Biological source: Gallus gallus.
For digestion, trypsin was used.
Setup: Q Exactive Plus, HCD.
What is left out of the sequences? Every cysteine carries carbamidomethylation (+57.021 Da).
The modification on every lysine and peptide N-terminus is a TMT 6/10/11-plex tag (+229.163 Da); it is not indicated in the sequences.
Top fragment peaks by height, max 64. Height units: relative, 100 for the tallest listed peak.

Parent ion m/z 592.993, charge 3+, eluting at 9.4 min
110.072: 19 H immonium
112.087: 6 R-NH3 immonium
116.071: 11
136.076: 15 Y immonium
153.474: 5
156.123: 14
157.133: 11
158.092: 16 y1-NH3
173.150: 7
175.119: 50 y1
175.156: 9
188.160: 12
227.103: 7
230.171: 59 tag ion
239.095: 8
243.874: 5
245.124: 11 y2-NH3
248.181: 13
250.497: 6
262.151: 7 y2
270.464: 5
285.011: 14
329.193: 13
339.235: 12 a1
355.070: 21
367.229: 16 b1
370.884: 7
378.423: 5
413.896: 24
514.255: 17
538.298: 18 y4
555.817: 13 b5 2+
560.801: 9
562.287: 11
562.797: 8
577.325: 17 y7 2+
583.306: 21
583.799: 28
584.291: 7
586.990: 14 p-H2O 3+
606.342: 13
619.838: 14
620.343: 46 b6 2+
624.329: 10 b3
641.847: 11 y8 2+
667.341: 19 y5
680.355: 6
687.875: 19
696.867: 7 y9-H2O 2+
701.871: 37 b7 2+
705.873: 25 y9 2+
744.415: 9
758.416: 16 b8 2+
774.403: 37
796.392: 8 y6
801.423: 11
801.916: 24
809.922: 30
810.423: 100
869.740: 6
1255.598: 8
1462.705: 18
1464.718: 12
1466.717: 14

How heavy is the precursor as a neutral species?
Taking the proton mass 1.00728 off the m/z and then multiplying by 3 gives 1775.957 Da.

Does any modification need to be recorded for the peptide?
No, none to report.

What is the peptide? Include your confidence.
HQEKEEYISR (confident)

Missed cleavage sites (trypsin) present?
1, located after K4.

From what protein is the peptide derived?
Golgin A2 (GOLGA2, A0A8V1AJE2), residues 893 to 902.